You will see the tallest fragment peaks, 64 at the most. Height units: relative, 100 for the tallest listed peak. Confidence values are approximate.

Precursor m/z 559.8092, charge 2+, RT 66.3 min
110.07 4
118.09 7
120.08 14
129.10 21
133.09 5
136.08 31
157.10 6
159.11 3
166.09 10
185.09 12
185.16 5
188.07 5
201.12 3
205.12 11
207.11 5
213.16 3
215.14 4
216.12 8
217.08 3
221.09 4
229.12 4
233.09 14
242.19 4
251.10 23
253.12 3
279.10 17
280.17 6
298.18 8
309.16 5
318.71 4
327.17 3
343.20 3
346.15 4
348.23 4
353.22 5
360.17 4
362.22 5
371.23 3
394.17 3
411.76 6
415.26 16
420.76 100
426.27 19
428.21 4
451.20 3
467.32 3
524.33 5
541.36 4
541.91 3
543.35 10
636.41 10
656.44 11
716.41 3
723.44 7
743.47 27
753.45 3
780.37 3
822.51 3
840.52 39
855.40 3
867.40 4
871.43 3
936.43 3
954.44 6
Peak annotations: 118.09: y1 +V, 205.12: y2 +S, 415.26: y4 +PL, 543.35: y5 +K, 656.44: y6 +L, 743.47: y7 +S, 840.52: y8 +P, 420.76: y8^2, 279.10: b2 +YD, 822.51: y8-H2O, 411.76: y8-H2O^2, 251.10: a2, 157.10: internal PS-CO, 185.09: internal PS, 201.12: internal SL, 242.19: internal LK, 280.17: internal PSL-H2O, 298.18: internal PSL, 426.27: internal PSLK, 636.41: internal PSLKPL, 136.08: immonium Y
Proposed sequence: YDPSLKPLSV [0.99]
Mods: none
Calculated mass: 1117.6019 Da
Precursor mass error: +1.7 ppm
Explained intensity: 63%
Cleavages seen: 7 of 9
From protein: Carbonic anhydrase 2 (CA2, P00918)
Taxon: Homo sapiens
Measured neutral mass: 1117.604 Da
Stretches of unproven order: Y1-D2, P7-L8
Apparently also in the isolation window: M(ox)TIRFDSSF, charge 2, m/z 560.26; its peaks: 166.09: y1, 253.12: y2, 780.37: b6, 867.40: b7, 871.43: y7, 954.44: b8

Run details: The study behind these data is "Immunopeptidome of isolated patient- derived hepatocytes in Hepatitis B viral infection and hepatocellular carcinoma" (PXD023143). The sample was taken from Homo sapiens. The workflow contained no protease digestion step. The mass spectrometer used was Orbitrap Fusion Lumos, with HCD as the fragmentation method.